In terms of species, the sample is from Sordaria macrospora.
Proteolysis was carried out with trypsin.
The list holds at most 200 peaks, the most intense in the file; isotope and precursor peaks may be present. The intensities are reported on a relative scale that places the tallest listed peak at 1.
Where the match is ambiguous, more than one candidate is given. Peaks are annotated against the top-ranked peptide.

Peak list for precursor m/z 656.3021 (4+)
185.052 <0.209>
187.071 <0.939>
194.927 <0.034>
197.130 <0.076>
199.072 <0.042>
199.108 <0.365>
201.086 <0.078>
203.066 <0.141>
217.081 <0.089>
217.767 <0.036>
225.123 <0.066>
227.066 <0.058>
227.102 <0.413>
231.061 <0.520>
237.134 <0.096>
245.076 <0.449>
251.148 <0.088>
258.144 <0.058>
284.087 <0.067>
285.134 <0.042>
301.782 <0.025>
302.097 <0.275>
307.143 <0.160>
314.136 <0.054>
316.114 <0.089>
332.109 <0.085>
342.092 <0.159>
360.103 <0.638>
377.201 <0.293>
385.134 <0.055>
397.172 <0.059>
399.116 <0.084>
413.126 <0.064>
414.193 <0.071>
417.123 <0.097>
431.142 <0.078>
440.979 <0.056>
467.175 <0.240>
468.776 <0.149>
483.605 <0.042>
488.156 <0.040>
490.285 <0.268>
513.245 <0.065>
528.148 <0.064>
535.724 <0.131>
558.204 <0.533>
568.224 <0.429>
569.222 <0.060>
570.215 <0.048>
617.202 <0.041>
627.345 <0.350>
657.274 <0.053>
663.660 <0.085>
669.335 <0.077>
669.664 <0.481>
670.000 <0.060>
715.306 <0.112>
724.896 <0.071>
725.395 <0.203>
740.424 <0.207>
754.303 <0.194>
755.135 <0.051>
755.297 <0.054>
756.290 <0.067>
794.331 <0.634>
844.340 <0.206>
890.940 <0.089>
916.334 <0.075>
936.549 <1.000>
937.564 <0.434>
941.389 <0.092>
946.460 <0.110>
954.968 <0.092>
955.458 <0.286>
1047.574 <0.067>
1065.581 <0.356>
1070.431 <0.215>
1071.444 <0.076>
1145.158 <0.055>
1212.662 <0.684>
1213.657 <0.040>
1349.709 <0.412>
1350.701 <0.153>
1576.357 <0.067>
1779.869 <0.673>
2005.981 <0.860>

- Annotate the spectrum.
  377.201 y3, 490.285 y4, 627.345 y5, 740.424 y6, 936.549 y8, 468.776 y8++, 1065.581 y9, 1212.662 y10, 1349.709 y11, 724.896 y12++, 483.605 y12+++, 1779.869 y15, 954.968 y16++, 2005.981 y17, 669.335 y17+++, 187.071 b2, 302.097 b3, 417.123 b4, 617.202 b6, 258.144 y2-H2O, 237.134 y4-NH3++, 1047.574 y9-H2O, 946.460 y16-NH3++, 284.087 b3-H2O, 399.116 b4-H2O, 528.148 b5-H2O, 197.130 internal PV, 199.072 internal ES-H2O, 199.108 internal PE-CO, 201.086 internal EA, 203.066 internal DD-CO, 217.081 internal ES, 227.066 internal ED-H2O, 227.102 internal PE, 231.061 internal DD, 245.076 internal ED, 251.148 internal IH, 285.134 internal HF, 314.136 internal PES, 316.114 internal DEA, 332.109 internal SED, 342.092 internal EDD-H2O, 360.103 internal EDD, 431.142 internal DDEA, 513.245 internal VHFE, 558.204 internal PESED, 657.274 internal PESEDV, 1213.657 y10 13C, 1350.701 y11 13C

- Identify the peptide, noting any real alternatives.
  GEDDEAPESEDVHFEPVIHLTEK
Estimated confidence: 0.99

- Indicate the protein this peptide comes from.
  RanBD1 domain-containing protein (SMACR_01879, A0A8S8ZYP0), residues 77 to 99.

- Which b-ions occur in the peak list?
  b2, b3, b4 and b6.

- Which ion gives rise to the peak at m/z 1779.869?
  What appears at m/z 1779.869 is y15, namely the last 15 residues (SEDVHFEPVIHLTEK), charge 1+.

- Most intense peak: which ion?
  m/z 936.549 is labelled y8, which refers to the last 8 residues (PVIHLTEK), charge 1+.